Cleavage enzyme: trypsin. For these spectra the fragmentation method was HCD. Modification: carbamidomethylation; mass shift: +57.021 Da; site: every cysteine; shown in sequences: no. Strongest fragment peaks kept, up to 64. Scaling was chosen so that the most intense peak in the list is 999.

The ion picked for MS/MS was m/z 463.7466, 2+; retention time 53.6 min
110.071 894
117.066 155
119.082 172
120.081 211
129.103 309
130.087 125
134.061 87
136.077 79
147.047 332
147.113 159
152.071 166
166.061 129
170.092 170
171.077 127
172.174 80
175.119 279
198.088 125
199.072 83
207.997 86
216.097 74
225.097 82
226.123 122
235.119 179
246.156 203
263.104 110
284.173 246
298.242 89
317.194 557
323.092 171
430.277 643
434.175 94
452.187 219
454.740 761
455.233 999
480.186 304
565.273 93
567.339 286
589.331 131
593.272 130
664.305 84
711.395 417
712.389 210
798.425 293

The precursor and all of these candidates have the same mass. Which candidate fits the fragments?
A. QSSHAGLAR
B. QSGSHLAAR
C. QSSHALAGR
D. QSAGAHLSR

B, which is QSGSHLAAR. Match counts for b and y ions: 5 for A, 9 for B, 4 for C and 4 for D.

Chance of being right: 99%
Peak annotations:
175.119: y1
246.156: y2
317.194: y3
430.277: y4
567.339: y5
284.173: y5^2+
711.395: y7
798.425: y8
216.097: b2
198.088: b2-H2O
199.072: b2-NH3
480.186: b5-NH3
593.272: b6-NH3
664.305: b7-NH3
454.740: parent-H2O^2+
455.233: parent-NH3^2+
225.097: int. SH
110.071: Imm-H